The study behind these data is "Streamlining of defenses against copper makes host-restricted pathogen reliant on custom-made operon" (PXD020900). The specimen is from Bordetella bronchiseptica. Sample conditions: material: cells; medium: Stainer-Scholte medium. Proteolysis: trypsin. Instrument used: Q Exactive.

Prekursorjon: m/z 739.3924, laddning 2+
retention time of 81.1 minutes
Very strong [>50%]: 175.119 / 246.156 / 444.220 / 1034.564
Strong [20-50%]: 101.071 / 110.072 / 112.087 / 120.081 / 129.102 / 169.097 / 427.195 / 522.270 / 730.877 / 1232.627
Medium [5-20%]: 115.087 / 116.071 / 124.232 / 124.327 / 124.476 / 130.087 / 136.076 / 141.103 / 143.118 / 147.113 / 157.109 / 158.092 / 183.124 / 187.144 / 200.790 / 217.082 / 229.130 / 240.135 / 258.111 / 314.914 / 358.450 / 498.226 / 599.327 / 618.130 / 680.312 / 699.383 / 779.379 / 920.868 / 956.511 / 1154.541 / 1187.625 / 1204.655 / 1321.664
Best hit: RATDAALKEFEAR
Confidence in the match: 0.99
Calculated monoisotopic mass: 1476.7685 Da
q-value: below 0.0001
Precursor neutral mass: 1476.770 Da
Stretches of unproven order: A2-D4, A5-L7, K8-E9, F10-E11
Peaks accounted for:
| m/z | ion |
|---|---|
| 246.156 | y2 |
| 175.119 | y1 |
| 444.220 | b4 |
| 1034.564 | y9 |
| 427.195 | b4-NH3 |
| 522.270 | y4 |
| 112.087 | imm. R-NH3 |
| 120.081 | imm. F |
| 1232.627 | b11 |
| 730.877 | prec-NH3++ |
| 158.092 | y1-NH3 |
| 229.130 | y2-NH3 |
| 157.109 | y1-H2O |
| 699.383 | b7 |
| 258.111 | internal DAA |
| 1321.664 | y12 |
| 956.511 | b9 |
| 498.226 | b5-NH3 |
| 217.082 | internal TD |